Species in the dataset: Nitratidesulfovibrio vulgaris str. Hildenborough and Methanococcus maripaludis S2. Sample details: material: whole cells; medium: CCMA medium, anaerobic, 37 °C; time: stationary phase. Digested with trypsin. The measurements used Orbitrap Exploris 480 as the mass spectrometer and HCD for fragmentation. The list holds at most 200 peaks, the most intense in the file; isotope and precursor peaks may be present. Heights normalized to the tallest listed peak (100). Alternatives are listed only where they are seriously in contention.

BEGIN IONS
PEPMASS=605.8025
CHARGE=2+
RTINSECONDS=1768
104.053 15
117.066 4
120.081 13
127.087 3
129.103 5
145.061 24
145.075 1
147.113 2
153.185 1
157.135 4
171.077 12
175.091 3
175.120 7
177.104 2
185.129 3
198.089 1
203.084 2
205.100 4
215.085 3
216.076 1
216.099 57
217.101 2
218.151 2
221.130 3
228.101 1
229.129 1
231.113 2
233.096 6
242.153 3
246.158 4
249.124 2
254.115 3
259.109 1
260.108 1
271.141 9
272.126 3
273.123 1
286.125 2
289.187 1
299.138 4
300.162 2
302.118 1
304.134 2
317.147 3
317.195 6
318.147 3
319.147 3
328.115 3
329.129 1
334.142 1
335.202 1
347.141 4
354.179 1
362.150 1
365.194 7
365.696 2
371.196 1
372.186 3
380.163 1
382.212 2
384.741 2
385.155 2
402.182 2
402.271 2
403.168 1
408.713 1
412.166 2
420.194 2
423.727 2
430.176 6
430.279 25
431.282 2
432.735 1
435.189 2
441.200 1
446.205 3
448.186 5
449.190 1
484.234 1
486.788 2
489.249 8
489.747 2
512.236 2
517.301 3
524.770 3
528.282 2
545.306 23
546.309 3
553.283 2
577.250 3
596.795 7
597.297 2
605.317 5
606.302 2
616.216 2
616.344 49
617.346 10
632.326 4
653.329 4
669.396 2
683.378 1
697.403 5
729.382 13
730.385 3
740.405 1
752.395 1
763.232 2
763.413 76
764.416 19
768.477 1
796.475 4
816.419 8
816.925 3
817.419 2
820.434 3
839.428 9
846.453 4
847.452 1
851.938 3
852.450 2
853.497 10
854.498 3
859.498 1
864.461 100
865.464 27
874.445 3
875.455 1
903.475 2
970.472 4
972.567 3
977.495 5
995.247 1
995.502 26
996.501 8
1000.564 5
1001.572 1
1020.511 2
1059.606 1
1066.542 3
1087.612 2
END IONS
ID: SGAMTFADLAAR - 0.99
Modifications: none
Calculated mass: 1209.5812 Da
Error: +7.6 ppm
Source protein: Peptidyl-prolyl cis-trans isomerase domain protein (DVU_1901, Q72AT9)
Fragment annotation:
mz,ion
104.053,immonium M
117.066,a2+
120.081,immonium F
145.061,b2+
157.135,int(LA-CO)
175.091,int(AM-CO)
175.120,y1+
185.129,int(LA)
198.089,b3-H2O+
203.084,int(AM)
205.100,int(MT-CO)
215.085,int(MT-H2O)
216.099,b3+
217.101,b3+ isotope
221.130,int(TF-CO)
229.129,y2-NH3+
231.113,int(TF-H2O)
233.096,int(MT)
246.158,y2+
249.124,int(TF)
260.108,int(GAM)
286.125,int(AMT-H2O)
304.134,int(AMT)
317.195,y3+
319.147,a4+
329.129,b4-H2O+
334.142,int(FAD)
347.141,b4+
371.196,int(ADLA)
380.163,int(MTF)
382.212,y7++
420.194,a5+
423.727,y8-H2O++
430.176,b5-H2O+
430.279,y4+
431.282,y4+ isotope
432.735,y8++
435.189,int(TFAD)
448.186,b5+
449.190,b5+ isotope
489.249,y9-H2O++
489.747,y9-H2O++ isotope
524.770,y10-H2O++
528.282,y5-NH3+
545.306,y5+
546.309,y5+ isotope
553.283,y11-H2O++
577.250,b6-H2O+
596.795,p-H2O++
597.297,p-H2O++ isotope
616.344,y6+
617.346,y6+ isotope
763.413,y7+
764.416,y7+ isotope
846.453,y8-H2O+
847.452,y8-H2O+ isotope
864.461,y8+
865.464,y8+ isotope
977.495,y9-H2O+
995.502,y9+
996.501,y9+ isotope
1066.542,y10+